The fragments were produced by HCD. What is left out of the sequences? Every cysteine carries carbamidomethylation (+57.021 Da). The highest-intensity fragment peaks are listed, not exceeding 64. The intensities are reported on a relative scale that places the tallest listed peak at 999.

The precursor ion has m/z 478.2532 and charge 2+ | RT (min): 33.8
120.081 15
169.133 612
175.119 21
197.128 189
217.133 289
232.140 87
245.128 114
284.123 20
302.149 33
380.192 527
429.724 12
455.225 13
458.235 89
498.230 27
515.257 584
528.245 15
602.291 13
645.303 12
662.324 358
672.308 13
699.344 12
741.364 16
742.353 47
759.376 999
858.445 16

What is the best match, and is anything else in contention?
PVPFGPEGR, near certain

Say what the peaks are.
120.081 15 Imm-F
169.133 612 a2
175.119 21 y1
197.128 189 b2
217.133 289 PF-CO internal
232.140 87 y2
245.128 114 PF internal
284.123 20 GPE internal
302.149 33 PFG internal
380.192 527 y7²⁺
429.724 12 y8²⁺
455.225 13 none
458.235 89 y4
498.230 27 y5-NH3
515.257 584 y5
528.245 15 PFGPE internal
602.291 13 none
645.303 12 y6-NH3
662.324 358 y6
672.308 13 none
699.344 12 none
741.364 16 y7-H2O
742.353 47 y7-NH3
759.376 999 y7
858.445 16 y8

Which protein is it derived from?
Endothelial lipase (LIPG, Q9Y5X9), residues 22 to 30.

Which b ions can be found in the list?
b2.